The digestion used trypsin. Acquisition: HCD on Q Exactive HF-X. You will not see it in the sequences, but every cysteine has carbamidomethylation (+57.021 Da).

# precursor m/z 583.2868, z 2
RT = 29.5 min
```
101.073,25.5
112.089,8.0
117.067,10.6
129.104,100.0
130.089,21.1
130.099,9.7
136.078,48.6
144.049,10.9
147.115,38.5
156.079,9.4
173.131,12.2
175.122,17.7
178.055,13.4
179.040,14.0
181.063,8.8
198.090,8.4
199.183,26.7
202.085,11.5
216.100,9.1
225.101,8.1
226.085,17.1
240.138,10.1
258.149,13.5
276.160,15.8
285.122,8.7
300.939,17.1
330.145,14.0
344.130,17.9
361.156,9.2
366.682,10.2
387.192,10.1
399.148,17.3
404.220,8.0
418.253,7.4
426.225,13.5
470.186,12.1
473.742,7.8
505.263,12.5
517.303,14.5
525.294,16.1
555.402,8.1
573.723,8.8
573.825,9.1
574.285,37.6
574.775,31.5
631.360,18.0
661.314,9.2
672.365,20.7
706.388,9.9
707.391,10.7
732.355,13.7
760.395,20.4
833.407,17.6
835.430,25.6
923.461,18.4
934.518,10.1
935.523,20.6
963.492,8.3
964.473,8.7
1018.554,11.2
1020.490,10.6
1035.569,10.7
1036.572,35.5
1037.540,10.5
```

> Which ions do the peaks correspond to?
- y1-H2O, 129.10
- immonium Y, 136.08
- y1, 147.12
- p-H2O++, 574.29
- p-NH3++, 574.78
- a1, 101.07
- y1-NH3, 130.09
- y6, 760.40
- y7, 923.46
- b2-NH3, 226.09
- y2, 276.16
- y4, 517.30
- y2-H2O, 258.15
- y3-NH3, 387.19
- b2-H2O, 225.10
- y3, 404.22

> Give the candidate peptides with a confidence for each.
- QNYENLQEK: almost certain

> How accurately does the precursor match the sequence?
Computed m/z 583.2778, giving +15.4 ppm error.